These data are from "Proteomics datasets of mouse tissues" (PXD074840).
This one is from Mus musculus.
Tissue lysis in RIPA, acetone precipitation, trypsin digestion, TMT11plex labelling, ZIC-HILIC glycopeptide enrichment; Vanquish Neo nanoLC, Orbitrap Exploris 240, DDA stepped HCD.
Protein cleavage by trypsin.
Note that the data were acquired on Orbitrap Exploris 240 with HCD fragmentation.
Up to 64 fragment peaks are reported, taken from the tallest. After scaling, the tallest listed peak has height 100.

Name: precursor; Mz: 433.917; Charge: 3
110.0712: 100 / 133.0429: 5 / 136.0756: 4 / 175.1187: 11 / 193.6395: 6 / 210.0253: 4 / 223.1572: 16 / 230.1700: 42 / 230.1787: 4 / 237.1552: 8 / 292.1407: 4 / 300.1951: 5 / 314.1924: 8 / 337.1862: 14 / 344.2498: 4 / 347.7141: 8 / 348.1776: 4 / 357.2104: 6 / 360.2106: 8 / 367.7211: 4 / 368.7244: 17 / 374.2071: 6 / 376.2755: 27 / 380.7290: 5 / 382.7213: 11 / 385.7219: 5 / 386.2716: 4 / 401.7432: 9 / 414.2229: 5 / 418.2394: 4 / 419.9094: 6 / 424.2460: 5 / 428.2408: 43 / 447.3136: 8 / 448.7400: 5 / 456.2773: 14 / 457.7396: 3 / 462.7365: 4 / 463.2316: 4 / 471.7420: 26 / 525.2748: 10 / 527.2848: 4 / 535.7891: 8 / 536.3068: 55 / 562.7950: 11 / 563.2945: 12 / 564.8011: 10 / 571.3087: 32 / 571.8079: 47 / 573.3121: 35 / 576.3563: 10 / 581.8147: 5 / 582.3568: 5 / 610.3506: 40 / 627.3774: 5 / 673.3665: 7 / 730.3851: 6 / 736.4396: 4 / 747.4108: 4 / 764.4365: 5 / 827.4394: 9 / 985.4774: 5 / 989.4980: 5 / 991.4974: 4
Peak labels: 110.0712 = H immonium, 133.0429 = C(cam) immonium, 193.6395 = b1(2+), 230.1700 = intact tag, 237.1552 = b2(2+), 292.1407 = PGH internal, 314.1924 = b4(2+), 337.1862 = y3(2+), 374.2071 = b5-NH3(2+), 376.2755 = y1, 382.7213 = b5(2+), 386.2716 = b1, 414.2229 = y5(2+), 428.2408 = precursor-NH3(3+), 456.2773 = b2-NH3, 457.7396 = y6(2+), 462.7365 = b6(2+), 536.3068 = y2, 610.3506 = b4-NH3, 627.3774 = b4, 673.3665 = y3, 730.3851 = y4, 736.4396 = a5, 747.4108 = b5-NH3, 764.4365 = b5, 827.4394 = y5
Proposed sequence: (+229.16)-RSPGHC(+57.02)K(+229.16) - 0.99
PTMs: a TMT 6/10/11-plex tag on the N-terminus, carbamidomethylation on C6 and a TMT 6/10/11-plex tag on K7; Elemental formula: C49[13C]8H96N16[15N]2O14S; Calculated mass: 1298.7283 Da; Source protein: Alpha-2-antiplasmin (Serpinf2, Q61247); Location: 65-71; Species: Mus musculus; Measured neutral mass: 1298.729 Da; Order taken from the database: none